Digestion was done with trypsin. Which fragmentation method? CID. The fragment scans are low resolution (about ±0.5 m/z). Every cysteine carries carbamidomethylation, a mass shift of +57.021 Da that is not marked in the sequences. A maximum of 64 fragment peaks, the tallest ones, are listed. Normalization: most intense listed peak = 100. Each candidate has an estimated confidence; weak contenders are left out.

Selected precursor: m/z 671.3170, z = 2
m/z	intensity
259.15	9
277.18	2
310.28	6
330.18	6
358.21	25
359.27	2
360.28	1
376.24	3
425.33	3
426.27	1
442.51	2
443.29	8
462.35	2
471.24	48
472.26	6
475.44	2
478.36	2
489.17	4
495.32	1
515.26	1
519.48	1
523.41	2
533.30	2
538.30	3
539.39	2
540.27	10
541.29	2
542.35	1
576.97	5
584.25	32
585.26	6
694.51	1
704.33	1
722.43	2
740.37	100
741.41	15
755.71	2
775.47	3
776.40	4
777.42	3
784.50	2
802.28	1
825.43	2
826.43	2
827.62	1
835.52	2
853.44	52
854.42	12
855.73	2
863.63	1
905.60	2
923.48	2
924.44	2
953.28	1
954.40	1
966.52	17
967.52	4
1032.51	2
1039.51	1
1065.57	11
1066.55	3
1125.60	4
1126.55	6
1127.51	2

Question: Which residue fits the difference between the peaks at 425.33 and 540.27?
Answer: The residue mass of aspartate (D) is 115.03, which matches the gap of 114.94.

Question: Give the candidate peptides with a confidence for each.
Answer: EM[Oxidation]VLLAEDDYK
Estimated probability: 0.99

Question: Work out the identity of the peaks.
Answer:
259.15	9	b2-H2O
277.18	2	?
310.28	6	y2
330.18	6	?
358.21	25	b3-H2O
359.27	2	b3-H2O+i
360.28	1	?
376.24	3	b3
425.33	3	y3
426.27	1	?
442.51	2	?
443.29	8	?
462.35	2	?
471.24	48	b4-H2O
472.26	6	?
475.44	2	?
478.36	2	?
489.17	4	b4
495.32	1	?
515.26	1	?
519.48	1	?
523.41	2	?
533.30	2	?
538.30	3	?
539.39	2	?
540.27	10	y4
541.29	2	y4+i
542.35	1	?
576.97	5	?
584.25	32	b5-H2O
585.26	6	b5-H2O+i
694.51	1	?
704.33	1	?
722.43	2	y6-H2O
740.37	100	y6
741.41	15	y6+i
755.71	2	?
775.47	3	?
776.40	4	?
777.42	3	?
784.50	2	?
802.28	1	?
825.43	2	?
826.43	2	?
827.62	1	?
835.52	2	?
853.44	52	y7
854.42	12	y7+i
855.73	2	?
863.63	1	?
905.60	2	?
923.48	2	?
924.44	2	?
953.28	1	?
954.40	1	?
966.52	17	y8
967.52	4	y8+i
1032.51	2	b9
1039.51	1	?
1065.57	11	y9
1066.55	3	y9+i
1125.60	4	?
1126.55	6	?
1127.51	2	?

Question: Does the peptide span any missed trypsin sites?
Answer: No site was missed.

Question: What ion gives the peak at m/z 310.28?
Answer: The signal at m/z 310.28 is annotated y2: the last 2 residues (YK), charge 1+.

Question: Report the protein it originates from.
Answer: Nucleotide-binding protein Bd0338 (Bd0338, Q6MQW5, Bdellovibrio bacteriovorus), residues 45 to 55.

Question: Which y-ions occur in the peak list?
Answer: y2, y3, y4, y6, y7, y8 and y9.